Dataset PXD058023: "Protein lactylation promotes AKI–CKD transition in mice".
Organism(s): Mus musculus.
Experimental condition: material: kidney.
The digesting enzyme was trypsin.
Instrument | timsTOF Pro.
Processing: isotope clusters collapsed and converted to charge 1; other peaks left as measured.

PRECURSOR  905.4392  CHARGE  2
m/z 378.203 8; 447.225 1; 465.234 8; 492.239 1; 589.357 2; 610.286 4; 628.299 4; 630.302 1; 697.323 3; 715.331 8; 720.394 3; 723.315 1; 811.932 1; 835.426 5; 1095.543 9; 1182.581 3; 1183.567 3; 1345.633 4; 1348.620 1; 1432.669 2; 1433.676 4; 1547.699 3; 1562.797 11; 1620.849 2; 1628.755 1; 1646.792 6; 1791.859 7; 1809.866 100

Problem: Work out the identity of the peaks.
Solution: 1809.866 -> p, 1095.543 -> y9, 715.331 -> b5, 465.234 -> b3, 378.203 -> b2, 1646.792 -> y13, 835.426 -> y7, 628.299 -> b4, 1345.633 -> y11, 610.286 -> b4-H2O, 697.323 -> b5-H2O, 1182.581 -> y10, 720.394 -> y6, 1432.669 -> y12, 589.357 -> y5, 447.225 -> b3-H2O, 723.315 -> b11-H2O^2

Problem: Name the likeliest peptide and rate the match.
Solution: YK[hydroxyisobutyryl]SYSPYDMLESIK
Confidence in the match: strong, 90%

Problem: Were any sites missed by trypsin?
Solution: Count: 0.

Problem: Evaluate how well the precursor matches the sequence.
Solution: Theoretical m/z 905.4344; mass error +5.3 ppm.

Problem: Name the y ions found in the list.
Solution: y5, y6, y7, y9, y10, y11, y12 and y13.